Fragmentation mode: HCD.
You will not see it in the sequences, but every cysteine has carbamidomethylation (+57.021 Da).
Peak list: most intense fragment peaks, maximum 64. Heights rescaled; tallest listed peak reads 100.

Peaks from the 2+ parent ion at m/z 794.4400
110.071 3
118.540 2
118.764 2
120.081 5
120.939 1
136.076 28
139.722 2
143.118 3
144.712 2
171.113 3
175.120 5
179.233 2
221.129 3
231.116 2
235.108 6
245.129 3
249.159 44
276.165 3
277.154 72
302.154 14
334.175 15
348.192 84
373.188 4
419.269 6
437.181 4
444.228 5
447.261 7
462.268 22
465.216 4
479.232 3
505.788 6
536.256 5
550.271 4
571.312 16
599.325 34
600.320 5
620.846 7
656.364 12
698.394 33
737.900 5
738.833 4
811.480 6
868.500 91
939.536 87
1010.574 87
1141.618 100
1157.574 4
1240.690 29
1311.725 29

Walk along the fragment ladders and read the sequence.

At charge 2+, a precursor m/z of 794.4400 gives a neutral mass of 1586.865 Da.

The y ladder begins at 19.018 (water plus a proton) and is read from the C-terminus:
y1 175.120: +156.102 = R
y2 276.165: +101.045 = T
y4 462.268: +186.103 = a gap that may be S + V (this step gives no order)
y5 599.325: +137.057 = H
y6 698.394: +99.069 = V
y7 811.480: +113.086 = L/I
y8 868.500: +57.020 = G
y9 939.536: +71.036 = A
y10 1010.574: +71.038 = A
y11 1141.618: +131.044 = M
y12 1240.690: +99.072 = V
y13 1311.725: +71.035 = A
Beyond the last y ion, up to the whole peptide (MH+): 276.15 = a gap that may be L/I + Y (this step gives no order)

b ladder as read from the N-terminus, with a proton (1.007) as the base:
b2 277.154: +276.147 = a gap that may be L/I + Y (this step gives no order)
b3 348.192: +71.038 = A
b4 447.261: +99.069 = V

So far the sequence reads {276.147}AVMAAGLVH{186.103}TR, with masses in place of the unread parts. L stands for leucine or isoleucine, which have the same mass.

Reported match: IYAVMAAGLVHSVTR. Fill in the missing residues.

276.147 = IY (calculated 276.147)
186.103 = SV (calculated 186.100)
Peptide mass: 1586.860 Da (calculated).

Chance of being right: 0.99
Peak annotations:
110.071,immonium H
136.076,immonium Y
143.118,internal AV-CO
171.113,internal AV
175.120,y1
231.116,internal VM
235.108,internal YA
249.159,a2
276.165,y2
277.154,b2
302.154,internal AVM
334.175,internal YAV
348.192,b3
373.188,internal AVMA
419.269,a4
447.261,b4
462.268,y4
465.216,internal YAVM
505.788,y10^2+
571.312,y11^2+
599.325,y5
620.846,y12^2+
656.364,y13^2+
698.394,y6
737.900,y14^2+
811.480,y7
868.500,y8
939.536,y9
1010.574,y10
1141.618,y11
1240.690,y12
1311.725,y13